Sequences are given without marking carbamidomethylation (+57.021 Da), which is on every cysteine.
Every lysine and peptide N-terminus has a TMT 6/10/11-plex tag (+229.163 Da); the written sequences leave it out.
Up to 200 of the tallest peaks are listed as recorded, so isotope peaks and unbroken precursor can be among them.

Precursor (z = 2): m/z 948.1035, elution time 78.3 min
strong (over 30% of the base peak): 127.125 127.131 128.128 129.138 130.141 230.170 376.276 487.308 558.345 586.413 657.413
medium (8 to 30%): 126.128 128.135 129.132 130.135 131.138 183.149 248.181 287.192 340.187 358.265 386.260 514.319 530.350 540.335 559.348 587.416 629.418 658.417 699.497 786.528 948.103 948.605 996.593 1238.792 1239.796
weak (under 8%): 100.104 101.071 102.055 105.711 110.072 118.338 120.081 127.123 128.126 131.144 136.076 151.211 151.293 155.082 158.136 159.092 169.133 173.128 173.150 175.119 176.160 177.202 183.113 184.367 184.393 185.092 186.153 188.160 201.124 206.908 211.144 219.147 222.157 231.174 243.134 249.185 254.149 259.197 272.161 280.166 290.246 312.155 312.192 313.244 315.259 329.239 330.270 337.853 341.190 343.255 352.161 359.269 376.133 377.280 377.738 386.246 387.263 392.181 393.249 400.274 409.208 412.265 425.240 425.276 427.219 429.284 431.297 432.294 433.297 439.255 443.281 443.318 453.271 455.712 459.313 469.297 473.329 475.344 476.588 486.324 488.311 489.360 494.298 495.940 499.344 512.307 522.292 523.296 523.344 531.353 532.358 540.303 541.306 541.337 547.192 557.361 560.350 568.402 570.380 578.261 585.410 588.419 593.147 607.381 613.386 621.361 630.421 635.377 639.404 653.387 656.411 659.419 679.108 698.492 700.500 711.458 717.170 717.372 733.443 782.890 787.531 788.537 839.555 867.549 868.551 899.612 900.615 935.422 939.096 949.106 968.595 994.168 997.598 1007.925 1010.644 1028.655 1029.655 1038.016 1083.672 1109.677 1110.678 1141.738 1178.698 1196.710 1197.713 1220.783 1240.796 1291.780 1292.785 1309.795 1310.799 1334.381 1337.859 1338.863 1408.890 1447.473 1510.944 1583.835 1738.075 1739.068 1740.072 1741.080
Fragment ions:
376.276	y(1) +K
489.360	y(2) +L
586.413	y(3) +P
699.497	y(4) +L
786.528	y(5) +S
899.612	y(6) +I
1028.655	y(7) +E
1141.738	y(8) +L
1238.792	y(9) +P
1337.859	y(10) +V
1408.890	y(11) +A
287.192	b(1) +G
386.260	b(2) +V
487.308	b(3) +T
558.345	b(4) +A
657.413	b(5) +V
867.549	b(7) +PL
996.593	b(8) +E
1109.677	b(9) +I
1196.710	b(10) +S
1309.795	b(11) +L
568.402	y(3)-18
1010.644	y(7)-18
1220.783	y(9)-18
469.297	b(3)-18
540.335	b(4)-18
639.404	b(5)-18
1178.698	b(10)-18
1291.780	b(11)-18
259.197	a(1)
358.265	a(2)
459.313	a(3)
530.350	a(4)
629.418	a(5)
839.555	a(7)
968.595	a(8)
939.096	precursor-18^2+
948.103	precursor^2+
173.128	int VT-28
183.113	int VT-18
183.149	int PL-28
201.124	int VT
211.144	int PL
243.134	int LE
254.149	int VTA-18
272.161	int VTA
340.187	int PLE
439.255	int VPLE
453.271	int PLEI
540.303	int PLEIS
653.387	int PLEISL
102.055	imm(E)
230.170	whole tag
126.128	tag reporter
127.123	tag reporter
127.125	tag reporter
127.131	tag reporter
128.126	tag reporter
128.128	tag reporter
128.135	tag reporter
129.132	tag reporter
129.138	tag reporter
130.135	tag reporter
130.141	tag reporter
131.138	tag reporter
131.144	tag reporter
231.174	whole tag iso1
341.190	int PLE iso1
359.269	a(2) iso1
377.280	y(1) iso1
387.263	b(2) iso1
488.311	b(3) iso1
531.353	a(4) iso1
532.358	a(4) iso2
541.306	int PLEIS iso1
541.337	b(4)-18 iso1
559.348	b(4) iso1
560.350	b(4) iso2
587.416	y(3) iso1
588.419	y(3) iso2
630.421	a(5) iso1
658.417	b(5) iso1
659.419	b(5) iso2
700.500	y(4) iso1
787.531	y(5) iso1
788.537	y(5) iso2
868.551	b(7) iso1
900.615	y(6) iso1
948.605	precursor^2+ iso1
949.106	precursor^2+ iso2
997.598	b(8) iso1
1029.655	y(7) iso1
1110.678	b(9) iso1
1197.713	b(10) iso1
1239.796	y(9) iso1
1240.796	y(9) iso2
1292.785	b(11)-18 iso1
1310.799	b(11) iso1
1338.863	y(10) iso1
Candidates:
1. GVTAVPLEISLPLK, 99%
Mods: only the fixed ones
Monoisotopic mass: 1894.1909 Da
Explained intensity: 90%
Bonds covered: 13 of 13
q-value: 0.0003
Species: Mus musculus
Neutral mass: 1894.192 Da

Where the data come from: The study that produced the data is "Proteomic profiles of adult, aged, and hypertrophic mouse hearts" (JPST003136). The material is from Mus musculus. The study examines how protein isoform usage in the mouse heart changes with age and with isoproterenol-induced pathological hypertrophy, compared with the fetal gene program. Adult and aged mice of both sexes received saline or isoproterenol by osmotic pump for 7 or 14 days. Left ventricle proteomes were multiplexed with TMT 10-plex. Recorded for this sample: strain: C57BL/6J; material: heart left ventricle. Proteolytic enzyme: trypsin. Spectra were recorded on Q Exactive using HCD fragmentation.